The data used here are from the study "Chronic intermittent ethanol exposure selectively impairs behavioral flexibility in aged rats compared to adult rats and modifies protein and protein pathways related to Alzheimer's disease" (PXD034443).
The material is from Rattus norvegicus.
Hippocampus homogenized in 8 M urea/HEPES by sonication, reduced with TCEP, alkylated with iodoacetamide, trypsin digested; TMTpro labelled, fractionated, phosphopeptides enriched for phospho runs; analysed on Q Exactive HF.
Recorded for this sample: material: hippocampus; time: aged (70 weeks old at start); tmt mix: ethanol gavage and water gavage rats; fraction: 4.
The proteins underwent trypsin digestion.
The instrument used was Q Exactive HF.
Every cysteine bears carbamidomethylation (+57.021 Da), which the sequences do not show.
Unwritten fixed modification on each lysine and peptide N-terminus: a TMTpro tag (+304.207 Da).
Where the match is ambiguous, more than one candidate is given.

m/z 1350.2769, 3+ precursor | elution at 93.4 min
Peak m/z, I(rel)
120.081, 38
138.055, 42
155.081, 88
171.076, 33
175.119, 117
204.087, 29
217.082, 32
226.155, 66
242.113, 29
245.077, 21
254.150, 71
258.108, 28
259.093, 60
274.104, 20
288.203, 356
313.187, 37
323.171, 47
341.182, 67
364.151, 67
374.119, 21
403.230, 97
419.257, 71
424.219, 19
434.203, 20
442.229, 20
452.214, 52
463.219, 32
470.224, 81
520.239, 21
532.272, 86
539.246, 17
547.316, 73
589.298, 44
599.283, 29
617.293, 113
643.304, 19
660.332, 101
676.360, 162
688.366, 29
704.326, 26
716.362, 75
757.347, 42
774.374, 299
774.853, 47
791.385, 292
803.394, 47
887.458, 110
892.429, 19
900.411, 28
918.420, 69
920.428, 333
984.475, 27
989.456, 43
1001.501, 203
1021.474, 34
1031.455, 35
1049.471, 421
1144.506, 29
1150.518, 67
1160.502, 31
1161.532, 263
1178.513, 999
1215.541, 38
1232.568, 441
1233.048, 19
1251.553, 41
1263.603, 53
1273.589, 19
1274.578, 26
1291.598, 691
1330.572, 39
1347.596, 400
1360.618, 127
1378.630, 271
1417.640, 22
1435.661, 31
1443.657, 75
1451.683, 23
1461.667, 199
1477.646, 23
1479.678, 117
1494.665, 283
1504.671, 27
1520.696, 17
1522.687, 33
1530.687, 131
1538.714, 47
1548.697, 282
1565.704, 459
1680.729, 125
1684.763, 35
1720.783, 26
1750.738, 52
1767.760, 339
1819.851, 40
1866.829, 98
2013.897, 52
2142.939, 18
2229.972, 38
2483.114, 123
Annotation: imm(F) at 120.081 | int PG at 155.081 | y1 at 175.119 | int SE at 217.082 | int SPG at 242.113 | int ED at 245.077 | int PGV at 254.150 | int QE at 258.108 | int EE at 259.093 | int SDA at 274.104 | y2 at 288.203 | int SPGV at 341.182 | int SEF at 364.151 | int EDE at 374.119 | y3 at 403.230 | b1 at 419.257 | int VSEF at 463.219 | int PGVSE at 470.224 | y4 at 532.272 | b2 at 547.316 | int PGVSEF at 617.293 | y5-NH3 at 643.304 | y5 at 660.332 | b3 at 676.360 | y6-NH3 at 757.347 | y6 at 774.374 | b4 at 791.385 | y7 at 887.458 | a5 at 892.429 | b5 at 920.428 | y8-NH3 at 984.475 | y8 at 1001.501 | a6 at 1021.474 | b6-H2O at 1031.455 | b6 at 1049.471 | y9-NH3 at 1144.506 | a7 at 1150.518 | b7-H2O at 1160.502 | y9 at 1161.532 | b7 at 1178.513 | y10-NH3 at 1215.541 | y10 at 1232.568 | y22-H2O(2+) at 1233.048 | a8 at 1263.603 | b8-H2O at 1273.589 | b8-NH3 at 1274.578 | b8 at 1291.598 | y11-NH3 at 1330.572 | y11 at 1347.596 | b9-H2O at 1360.618 | b9 at 1378.630 | a10 at 1451.683 | b10-H2O at 1461.667 | y12-NH3 at 1477.646 | b10 at 1479.678 | y12 at 1494.665 | b11-H2O at 1548.697 | y13 at 1565.704 | y14 at 1680.729 | b13 at 1720.783 | y15-NH3 at 1750.738 | y15 at 1767.760 | b14 at 1819.851 | y16 at 1866.829 | y17 at 2013.897 | y18 at 2142.939 | y19 at 2229.972 | y22 at 2483.114
Best match: NQEDEEEISTSPGVSEFVSDAFDACNLNQEDLR (0.99)
Mods: only the fixed ones; Calculated monoisotopic mass: 4047.8088 Da; Mass error: +0.0 ppm; Intensity explained: 88%; Protein: Synapse-associated protein 1 (Syap1, A6K2N4); Position in protein: 268-300; Observed mass: 4047.809 Da; Residues whose order the peaks leave open: P12-G13